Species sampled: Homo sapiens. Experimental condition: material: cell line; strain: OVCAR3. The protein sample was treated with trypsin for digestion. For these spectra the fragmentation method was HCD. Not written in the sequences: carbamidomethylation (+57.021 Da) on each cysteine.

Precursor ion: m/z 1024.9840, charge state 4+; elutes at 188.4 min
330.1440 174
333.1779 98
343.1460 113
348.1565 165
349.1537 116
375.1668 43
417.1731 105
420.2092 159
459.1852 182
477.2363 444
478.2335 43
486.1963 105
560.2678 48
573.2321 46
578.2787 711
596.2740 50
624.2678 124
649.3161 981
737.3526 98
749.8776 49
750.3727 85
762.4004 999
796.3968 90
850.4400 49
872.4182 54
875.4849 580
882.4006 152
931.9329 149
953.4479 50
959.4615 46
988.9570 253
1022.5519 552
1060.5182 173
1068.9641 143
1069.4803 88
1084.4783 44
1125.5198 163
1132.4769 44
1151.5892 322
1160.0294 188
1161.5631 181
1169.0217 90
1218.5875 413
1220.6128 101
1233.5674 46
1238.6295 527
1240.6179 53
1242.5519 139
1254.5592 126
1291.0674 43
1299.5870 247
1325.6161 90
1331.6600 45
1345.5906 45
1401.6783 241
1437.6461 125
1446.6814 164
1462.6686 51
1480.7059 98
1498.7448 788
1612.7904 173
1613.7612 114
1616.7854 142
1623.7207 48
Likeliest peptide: SNNTSKPSHSVDAHTAEVNCLSFNPYSEFILATGSADK as its M+1 isotope [90%]
Elemental formula: C175H267N49O63S; Calculated mass: 4094.8916 Da; Source protein: Histone-binding protein RBBP4 (RBBP4, Q09028); Location: 259-296; Protein's organism: Homo sapiens; Order not fixed by the main ion series: S1-T4, S5-H9, S10-D12, T15-E17, A36-K38
Fragment assignments: 762.4004 -> y8 | 649.3161 -> y7 | 1498.7448 -> y14 | 578.2787 -> y6 | 875.4849 -> y9 | 1022.5519 -> y10 | 1238.6295 -> y12 | 477.2363 -> y5 | 1151.5892 -> y11 | 988.9570 -> b19(2+) | 1299.5870 -> b24(2+) | 1401.6783 -> y13 | 1160.0294 -> b22-18(2+) | 330.1440 -> int NNT | 1612.7904 -> y15 | 1060.5182 -> y19(2+) | 348.1565 -> int PYS | 1125.5198 -> b21(2+) | 420.2092 -> y4 | 882.4006 -> b17(2+) | 931.9329 -> b18(2+) | 1068.9641 -> b20(2+) | 1242.5519 -> b23(2+) | 1254.5592 -> b12 | 624.2678 -> int PYSEF | 349.1537 -> int SFN | 417.1731 -> b4 | 486.1963 -> b5-18 | 1220.6128 -> y12-18 | 333.1779 -> y3 | 737.3526 -> int PYSEFI | 1169.0217 -> b22(2+) | 1325.6161 -> b13 | 750.3727 -> y14(2+)+i | 1462.6686 -> b14 | 953.4479 -> b9 | 749.8776 -> y14(2+) | 560.2678 -> y6-18 | 1233.5674 -> b23-18(2+) | 375.1668 -> int NPY | 1291.0674 -> b24-17(2+)
Further peaks fit a co-eluting peptide: EEEDKKEDVGTVVGIDLGTTYSCVGVFK, 3+, precursor 1025.51. Ions: 959.4615 -> y8 | 1161.5631 -> y10 | 1218.5875 -> y11 | 1331.6600 -> y12